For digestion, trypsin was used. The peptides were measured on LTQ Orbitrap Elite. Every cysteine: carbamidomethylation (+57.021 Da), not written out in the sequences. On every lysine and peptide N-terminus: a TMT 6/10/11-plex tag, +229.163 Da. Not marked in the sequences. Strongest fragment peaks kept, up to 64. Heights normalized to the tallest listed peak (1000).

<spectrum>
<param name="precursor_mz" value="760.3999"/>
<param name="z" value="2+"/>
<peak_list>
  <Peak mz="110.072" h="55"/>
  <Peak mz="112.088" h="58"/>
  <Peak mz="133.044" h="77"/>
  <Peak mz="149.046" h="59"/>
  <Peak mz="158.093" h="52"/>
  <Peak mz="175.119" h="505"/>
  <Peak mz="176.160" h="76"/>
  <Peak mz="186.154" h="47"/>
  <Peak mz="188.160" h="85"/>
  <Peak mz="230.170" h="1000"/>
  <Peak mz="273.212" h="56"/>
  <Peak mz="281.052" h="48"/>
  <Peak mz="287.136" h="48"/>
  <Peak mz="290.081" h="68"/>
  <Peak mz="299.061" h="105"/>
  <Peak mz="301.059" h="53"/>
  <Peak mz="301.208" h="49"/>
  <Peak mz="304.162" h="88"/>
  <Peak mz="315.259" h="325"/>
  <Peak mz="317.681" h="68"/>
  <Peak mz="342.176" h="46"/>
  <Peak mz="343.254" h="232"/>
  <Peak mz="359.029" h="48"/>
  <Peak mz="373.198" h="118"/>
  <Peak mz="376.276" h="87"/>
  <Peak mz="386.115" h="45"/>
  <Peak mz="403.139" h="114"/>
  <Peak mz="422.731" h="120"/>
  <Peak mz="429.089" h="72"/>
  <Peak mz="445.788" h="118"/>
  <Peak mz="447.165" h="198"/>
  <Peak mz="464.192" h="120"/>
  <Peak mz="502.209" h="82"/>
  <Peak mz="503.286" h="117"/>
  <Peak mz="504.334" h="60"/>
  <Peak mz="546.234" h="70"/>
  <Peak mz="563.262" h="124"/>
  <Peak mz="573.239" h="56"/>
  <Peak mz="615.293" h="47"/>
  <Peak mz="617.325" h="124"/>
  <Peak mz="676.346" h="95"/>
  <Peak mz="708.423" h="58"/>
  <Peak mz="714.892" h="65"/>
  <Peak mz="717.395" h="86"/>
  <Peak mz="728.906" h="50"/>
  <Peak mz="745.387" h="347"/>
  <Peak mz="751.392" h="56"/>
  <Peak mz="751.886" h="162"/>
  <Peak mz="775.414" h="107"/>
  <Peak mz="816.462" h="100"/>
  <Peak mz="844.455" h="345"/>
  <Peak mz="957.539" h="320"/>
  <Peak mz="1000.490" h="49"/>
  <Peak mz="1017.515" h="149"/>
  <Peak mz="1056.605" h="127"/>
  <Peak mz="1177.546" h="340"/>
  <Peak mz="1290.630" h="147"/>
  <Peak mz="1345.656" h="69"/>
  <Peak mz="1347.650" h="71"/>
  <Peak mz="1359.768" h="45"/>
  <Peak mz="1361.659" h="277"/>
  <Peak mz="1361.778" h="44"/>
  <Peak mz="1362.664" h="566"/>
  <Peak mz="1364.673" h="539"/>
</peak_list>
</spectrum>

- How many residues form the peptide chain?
  It has 10 residues.

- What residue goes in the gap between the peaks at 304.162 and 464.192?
  The distance between the peaks is 160.030, which fits the residue mass of cysteine (C) with carbamidomethylation, 160.031.

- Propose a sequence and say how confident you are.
  ICNQVLVCER
Confidence: almost certain, 99%

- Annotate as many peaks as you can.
  imm R-NH3 at 112.088; imm C(cam) at 133.044; y1-NH3 at 158.093; y1 at 175.119; cleaved tag at 230.170; y2-NH3 at 287.136; CE internal at 290.081; y2 at 304.162; a1 at 315.259; NQV internal at 342.176; b1 at 343.254; CNQ internal at 403.139; y3-NH3 at 447.165; y3 at 464.192; CNQV internal at 502.209; b2 at 503.286; y4-NH3 at 546.234; y4 at 563.262; b3 at 617.325; y5 at 676.346; a4 at 717.395; b4 at 745.387; p-H2O(2+) at 751.392; p-NH3(2+) at 751.886; y6 at 775.414; a5 at 816.462; b5 at 844.455; b6 at 957.539; y8-NH3 at 1000.490; y8 at 1017.515; b7 at 1056.605; y9 at 1177.546

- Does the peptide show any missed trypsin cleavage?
  No.

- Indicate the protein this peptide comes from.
  Succinate--CoA ligase [ADP-forming] subunit beta, mitochondrial (Sucla2, A0A8I6A1U8), residues 153 to 162; it is shared, with other genes numbering 1.

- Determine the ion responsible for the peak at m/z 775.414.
  For m/z 775.414, the assignment is y6: the last 6 residues (VLVCER), charge 1+.

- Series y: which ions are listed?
  y1, y2, y3, y4, y5, y6, y8 and y9.